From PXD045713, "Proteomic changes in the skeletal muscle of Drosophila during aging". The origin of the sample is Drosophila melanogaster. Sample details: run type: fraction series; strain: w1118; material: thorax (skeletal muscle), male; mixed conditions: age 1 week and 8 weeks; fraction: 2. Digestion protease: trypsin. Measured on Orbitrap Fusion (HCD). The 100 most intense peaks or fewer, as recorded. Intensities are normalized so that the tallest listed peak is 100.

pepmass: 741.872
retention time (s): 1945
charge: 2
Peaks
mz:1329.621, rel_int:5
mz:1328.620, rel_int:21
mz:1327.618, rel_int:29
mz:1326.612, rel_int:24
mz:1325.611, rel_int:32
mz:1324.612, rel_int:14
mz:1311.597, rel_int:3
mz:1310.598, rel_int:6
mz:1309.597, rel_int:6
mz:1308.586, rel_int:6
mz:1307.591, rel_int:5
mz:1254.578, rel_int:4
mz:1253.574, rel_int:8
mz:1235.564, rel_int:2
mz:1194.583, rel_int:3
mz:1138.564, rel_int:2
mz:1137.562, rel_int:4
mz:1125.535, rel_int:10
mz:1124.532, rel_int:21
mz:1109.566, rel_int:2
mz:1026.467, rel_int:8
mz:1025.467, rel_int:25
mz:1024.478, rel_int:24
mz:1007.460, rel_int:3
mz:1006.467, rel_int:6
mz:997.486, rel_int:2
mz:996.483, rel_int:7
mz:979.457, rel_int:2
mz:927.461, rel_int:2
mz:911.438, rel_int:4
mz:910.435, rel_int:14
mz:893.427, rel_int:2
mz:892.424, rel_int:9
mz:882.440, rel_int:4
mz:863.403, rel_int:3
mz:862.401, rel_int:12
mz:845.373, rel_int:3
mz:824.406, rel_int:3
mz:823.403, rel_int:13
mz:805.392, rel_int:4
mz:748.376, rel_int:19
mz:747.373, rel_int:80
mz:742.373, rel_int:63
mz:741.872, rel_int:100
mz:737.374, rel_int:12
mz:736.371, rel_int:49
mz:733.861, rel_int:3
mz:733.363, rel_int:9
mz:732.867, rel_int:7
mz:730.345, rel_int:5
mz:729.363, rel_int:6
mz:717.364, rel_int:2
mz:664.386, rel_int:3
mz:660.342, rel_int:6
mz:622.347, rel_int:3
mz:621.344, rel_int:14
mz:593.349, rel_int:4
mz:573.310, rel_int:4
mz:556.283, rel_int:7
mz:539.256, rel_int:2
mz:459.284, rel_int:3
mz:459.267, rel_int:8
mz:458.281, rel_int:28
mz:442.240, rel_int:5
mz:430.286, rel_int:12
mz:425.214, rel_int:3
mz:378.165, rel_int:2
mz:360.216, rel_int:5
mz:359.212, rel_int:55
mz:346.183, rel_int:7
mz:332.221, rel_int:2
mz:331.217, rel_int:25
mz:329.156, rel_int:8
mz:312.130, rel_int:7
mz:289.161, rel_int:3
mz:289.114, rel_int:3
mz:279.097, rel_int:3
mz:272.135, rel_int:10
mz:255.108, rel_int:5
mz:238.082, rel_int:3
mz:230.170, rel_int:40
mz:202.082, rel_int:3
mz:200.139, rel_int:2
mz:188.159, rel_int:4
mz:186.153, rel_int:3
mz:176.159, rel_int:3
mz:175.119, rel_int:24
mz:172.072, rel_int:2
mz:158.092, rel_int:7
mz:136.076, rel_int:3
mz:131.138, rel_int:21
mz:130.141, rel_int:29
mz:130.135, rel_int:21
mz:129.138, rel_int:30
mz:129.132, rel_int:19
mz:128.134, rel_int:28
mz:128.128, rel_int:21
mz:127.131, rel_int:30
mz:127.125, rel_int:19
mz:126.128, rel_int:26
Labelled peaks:
175.119 → y1 +R
289.161 → y2 +N
346.183 → y3 +G
459.267 → y4 +L
573.310 → y5 +N
660.342 → y6 +S
747.373 → y7 +S
862.401 → y8 +D
1025.467 → y9 +Y
1124.532 → y10 +V
359.212 → b1 +(+229.16)-E
458.281 → b2 +V
621.344 → b3 +Y
736.371 → b4 +D
823.403 → b5 +S
910.435 → b6 +S
1024.478 → b7 +N
1137.562 → b8 +L
1194.583 → b9 +G
158.092 → y1-NH3
272.135 → y2-NH3
329.156 → y3-NH3
442.240 → y4-NH3
556.283 → y5-NH3
729.363 → y7-H2O
730.345 → y7-NH3
845.373 → y8-NH3
805.392 → b5-H2O
892.424 → b6-H2O
1006.467 → b7-H2O
331.217 → a1
430.286 → a2
593.349 → a3
882.440 → a6
996.483 → a7
1109.566 → a8
732.867 → prec-H2O++
733.363 → prec-NH3++
741.872 → prec++
172.072 → internal GN
202.082 → internal SN
279.097 → internal YD
289.114 → internal SSN
378.165 → internal VYD
136.076 → immonium Y
230.170 → tag ion
126.128 → tag reporter
127.125 → tag reporter
127.131 → tag reporter
128.128 → tag reporter
128.134 → tag reporter
129.132 → tag reporter
129.138 → tag reporter
130.135 → tag reporter
130.141 → tag reporter
131.138 → tag reporter
332.221 → a1 iso1
360.216 → b1 iso1
459.284 → b2 iso1
622.347 → b3 iso1
733.861 → prec-NH3++ iso1
737.374 → b4 iso1
742.373 → prec++ iso1
748.376 → y7 iso1
824.406 → b5 iso1
863.403 → y8 iso1
893.427 → b6-H2O iso1
911.438 → b6 iso1
997.486 → a7 iso1
1026.467 → y9 iso1
1125.535 → y10 iso1
1138.564 → b8 iso1
Shortlist:
#1 (+229.16)-EVYDSSNLGNR	confident
PTMs: a TMT 6/10/11-plex tag on the N-terminus | Chemical formula: C59[13C]4H100N17[15N]O23 | Theoretical neutral mass: 1481.7313 Da | Intensity explained: 84% | Protein match: E3 SUMO-protein ligase RanBP2 (Nup358, A0A0B4K7J2) | Species: Drosophila melanogaster